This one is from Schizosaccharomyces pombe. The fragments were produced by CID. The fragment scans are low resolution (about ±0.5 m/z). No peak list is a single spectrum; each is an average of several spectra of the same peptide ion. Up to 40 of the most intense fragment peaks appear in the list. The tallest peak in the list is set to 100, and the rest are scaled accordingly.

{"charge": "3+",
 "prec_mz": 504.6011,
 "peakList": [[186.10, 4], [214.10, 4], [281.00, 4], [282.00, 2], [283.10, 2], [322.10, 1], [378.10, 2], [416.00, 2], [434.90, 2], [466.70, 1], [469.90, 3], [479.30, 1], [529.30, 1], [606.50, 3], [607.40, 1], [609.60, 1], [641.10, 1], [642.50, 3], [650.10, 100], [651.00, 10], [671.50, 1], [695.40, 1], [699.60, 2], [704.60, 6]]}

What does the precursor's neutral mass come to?
From (m/z − 1.00728) × 3 we get 1510.781 Da.

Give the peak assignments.
- y5, 642.50
- y10++, 606.50
- y11++, 650.10
- y12++, 699.60
- b2, 214.10
- a2, 186.10

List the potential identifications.
NVSDVELLLMHNK
How sure: 99%
Close rivals: -

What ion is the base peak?
The ion y11++ gives the peak at m/z 650.10; it corresponds to the last 11 residues (SDVELLLMHNK), charge 2+.